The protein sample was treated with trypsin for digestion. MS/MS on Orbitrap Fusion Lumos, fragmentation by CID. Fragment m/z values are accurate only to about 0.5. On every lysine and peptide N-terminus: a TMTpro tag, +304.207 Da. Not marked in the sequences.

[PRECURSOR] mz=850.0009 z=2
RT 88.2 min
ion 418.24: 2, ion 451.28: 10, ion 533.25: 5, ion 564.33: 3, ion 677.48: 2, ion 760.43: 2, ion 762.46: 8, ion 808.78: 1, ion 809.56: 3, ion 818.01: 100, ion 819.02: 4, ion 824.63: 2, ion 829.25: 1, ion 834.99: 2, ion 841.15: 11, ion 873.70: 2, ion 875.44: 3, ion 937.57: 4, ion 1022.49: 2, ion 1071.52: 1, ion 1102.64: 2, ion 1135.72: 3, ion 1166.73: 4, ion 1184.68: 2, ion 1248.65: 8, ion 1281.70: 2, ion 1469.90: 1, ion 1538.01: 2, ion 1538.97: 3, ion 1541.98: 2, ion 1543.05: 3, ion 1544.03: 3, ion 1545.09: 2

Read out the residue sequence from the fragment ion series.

Precursor m/z 850.0009, charge 2+, neutral mass 1697.987 Da.

y fragments, read from the C-terminus, starting with one water and one proton (19.018):
y1 451.28: +432.26 = K(+304.21)
y2 564.33: +113.05 = L/I
y3 677.48: +113.15 = L/I
y4 824.63: +147.15 = perhaps F, or M(+15.99)
y5 937.57: +112.94 = L/I
y7 1166.73: +229.16 = a gap consistent with D + N, or Q + T
y8 1281.70: +114.97 = D
Delta mass, final y ion to intact peptide (MH+): 417.29 = L/I with the terminal +304.21

The b ladder begins at 1.007 (a proton) and is read from the N-terminus:
b1 418.24: +417.23 = L/I with the terminal +304.21
b2 533.25: +115.01 = D
b4 762.46: +229.21 = a gap consistent with D + N, or Q + T
b5 875.44: +112.98 = L/I
b6 1022.49: +147.05 = perhaps F, or M(+15.99)
b7 1135.72: +113.23 = L/I
b8 1248.65: +112.93 = L/I
(MH+ - H2O) less the final b ion: 432.33 = K(+304.21)

What the steps support is LD[229.21]L[147.05]LLK; they leave the rest open. L is written for L/I.

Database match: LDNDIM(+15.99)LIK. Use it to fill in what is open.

229.21: ND, 229.070 by calculation
147.05: M(+15.99), 147.035 by calculation
The whole peptide comes to 1697.988 Da, against 1697.987 measured.

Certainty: near certain, 99%
Annotated peaks:
- 841.15: prec-H2O^2+
- 451.28: y1
- 1248.65: b8
- 762.46: b4
- 533.25: b2
- 937.57: y5
- 1166.73: y7
- 1135.72: b7
- 875.44: b5
- 564.33: y2
- 1281.70: y8
- 824.63: y4
- 1022.49: b6
- 677.48: y3
- 418.24: b1